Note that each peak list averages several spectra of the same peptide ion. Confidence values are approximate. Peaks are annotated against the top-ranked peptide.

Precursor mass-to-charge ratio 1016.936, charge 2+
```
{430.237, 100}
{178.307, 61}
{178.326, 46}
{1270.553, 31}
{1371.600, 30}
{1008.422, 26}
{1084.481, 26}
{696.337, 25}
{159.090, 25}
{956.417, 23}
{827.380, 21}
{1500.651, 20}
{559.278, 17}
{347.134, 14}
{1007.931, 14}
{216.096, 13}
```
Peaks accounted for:
- 430.24: y4
- 559.28: y5
- 696.34: y6
- 827.38: y7
- 956.42: y8
- 1084.48: y9
- 1270.55: y10
- 1371.60: y11
- 1500.65: y12
- 216.10: b2
- 347.13: b3
- 1007.93: parent-H2O^2
- 1008.42: parent-NH3^2
- 159.09: imm W
Potential peptides:
1. QSMWETWQEMHEPGTR (confident)
Modified residues: none
Formula: C87H125N25O28S2
Theoretical neutral mass: 2031.8567 Da
Bonds covered: 11 of 15
Protein match: Biosynthetic arginine decarboxylase (speA, P21170)
Protein's organism: Escherichia coli
Order taken from the database: Q1-S2, P13-R16

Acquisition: The biological source of the sample is Escherichia coli. Spectra were acquired by HCD fragmentation.